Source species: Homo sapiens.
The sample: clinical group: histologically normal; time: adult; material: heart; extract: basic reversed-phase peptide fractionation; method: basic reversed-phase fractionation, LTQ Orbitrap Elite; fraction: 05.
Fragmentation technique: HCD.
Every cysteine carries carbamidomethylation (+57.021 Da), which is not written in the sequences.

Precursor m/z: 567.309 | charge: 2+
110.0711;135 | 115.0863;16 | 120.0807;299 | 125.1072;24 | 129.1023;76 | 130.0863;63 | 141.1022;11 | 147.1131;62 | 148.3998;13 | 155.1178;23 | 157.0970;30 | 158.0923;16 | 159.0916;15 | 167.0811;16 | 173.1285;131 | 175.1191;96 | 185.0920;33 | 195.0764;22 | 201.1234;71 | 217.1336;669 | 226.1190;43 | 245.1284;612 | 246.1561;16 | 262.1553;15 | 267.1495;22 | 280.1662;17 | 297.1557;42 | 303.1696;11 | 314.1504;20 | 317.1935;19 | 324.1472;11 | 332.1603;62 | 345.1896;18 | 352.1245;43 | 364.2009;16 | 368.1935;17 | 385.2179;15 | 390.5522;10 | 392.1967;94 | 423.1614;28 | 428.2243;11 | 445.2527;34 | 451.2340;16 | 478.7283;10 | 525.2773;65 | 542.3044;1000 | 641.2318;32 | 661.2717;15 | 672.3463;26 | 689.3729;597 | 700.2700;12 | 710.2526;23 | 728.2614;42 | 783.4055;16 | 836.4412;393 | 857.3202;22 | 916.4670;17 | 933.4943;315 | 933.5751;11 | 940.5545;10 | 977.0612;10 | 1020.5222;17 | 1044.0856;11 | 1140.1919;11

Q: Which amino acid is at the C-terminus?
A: Arginine, written R.

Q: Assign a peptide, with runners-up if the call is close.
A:
  LSPFFPQAAR 0.99

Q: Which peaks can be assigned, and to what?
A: 542.3044 is y5; 217.1336 is internal PF-28; 245.1284 is internal PF; 836.4412 is y7; 933.4943 is y8; 120.0807 is imm. F; 173.1285 is a2; 175.1191 is y1; 392.1967 is internal PFF; 201.1234 is b2; 525.2773 is y5-17; 332.1603 is internal SPF; 226.1190 is internal PQ; 297.1557 is internal PQA; 185.0920 is internal SP; 157.0970 is internal SP-28; 672.3463 is y6-17; 314.1504 is internal SPF-18; 317.1935 is y3; 345.1896 is y6^2; 368.1935 is internal PQAA; 916.4670 is y8-17; 280.1662 is b3-18; 1020.5222 is y9; 158.0923 is y1-17; 167.0811 is internal SP-18; 246.1561 is y2; 428.2243 is y4-17

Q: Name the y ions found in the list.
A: y1, y2, y3, y5, y6, y7, y8 and y9.

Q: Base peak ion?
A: At m/z 542.3044: y5, corresponding to the last 5 residues (PQAAR), charge 1+.

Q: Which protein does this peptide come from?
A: Synaptopodin 2-like protein (SYNPO2L, Q9H987), residues 817 to 826.

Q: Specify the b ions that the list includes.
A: b2.